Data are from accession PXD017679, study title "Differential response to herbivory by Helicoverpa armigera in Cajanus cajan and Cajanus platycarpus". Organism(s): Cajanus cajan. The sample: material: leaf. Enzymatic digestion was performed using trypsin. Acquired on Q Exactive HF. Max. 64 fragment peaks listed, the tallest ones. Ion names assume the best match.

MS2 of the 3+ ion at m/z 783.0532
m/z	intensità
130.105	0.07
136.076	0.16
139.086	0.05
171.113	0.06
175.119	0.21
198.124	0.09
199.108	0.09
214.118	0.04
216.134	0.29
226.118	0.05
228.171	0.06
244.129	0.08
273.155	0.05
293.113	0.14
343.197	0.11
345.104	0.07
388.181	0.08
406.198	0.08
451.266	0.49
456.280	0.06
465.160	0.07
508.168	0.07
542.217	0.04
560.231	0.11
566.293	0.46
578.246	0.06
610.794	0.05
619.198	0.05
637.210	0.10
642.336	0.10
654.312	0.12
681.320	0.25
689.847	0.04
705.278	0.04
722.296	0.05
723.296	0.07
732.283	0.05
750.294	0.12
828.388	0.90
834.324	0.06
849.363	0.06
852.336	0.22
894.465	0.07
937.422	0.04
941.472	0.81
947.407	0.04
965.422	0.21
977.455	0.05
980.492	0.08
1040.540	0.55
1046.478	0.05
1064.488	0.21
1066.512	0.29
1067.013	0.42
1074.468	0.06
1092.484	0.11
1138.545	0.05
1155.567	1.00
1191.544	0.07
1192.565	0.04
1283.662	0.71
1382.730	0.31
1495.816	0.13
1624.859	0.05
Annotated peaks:
mz,ion
175.119,y1
451.266,y3
566.293,y4
681.320,y5
828.388,y6
941.472,y7
1040.540,y8
1155.567,y9
1283.662,y10
642.336,y10^2+
1382.730,y11
1495.816,y12
1624.859,y13
894.465,y14^2+
980.492,y16^2+
1066.512,y18^2+
216.134,b2
273.155,b3
388.181,b4
560.231,b6
723.296,b7
852.336,b8
965.422,b9
1064.488,b10
654.312,b12^2+
1138.545,y9-NH3
198.124,b2-H2O
199.108,b2-NH3
542.217,b6-H2O
705.278,b7-H2O
834.324,b8-H2O
947.407,b9-H2O
1046.478,b10-H2O
937.422,a9
228.171,int VK
244.129,int KD
293.113,int YE
343.197,int VKD
345.104,int GDGD
406.198,int YEL
456.280,int LVKD
465.160,int GDYE
136.076,imm(Y)
1067.013,y18^2+ 13C
Peptide matches:
- SKGDGDYELVKDVIFDDYLR	confident
Modified residues: none
Molecular formula: C105H159N25O36
Calculated mass: 2346.1380 Da
Mass error: -0.1 ppm
Cleavages seen: 16 of 19
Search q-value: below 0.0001
Protein match: NADP-MDH (KK1_023087, A0A151T104)
Protein positions: 357-376
Precursor neutral mass: 2346.138 Da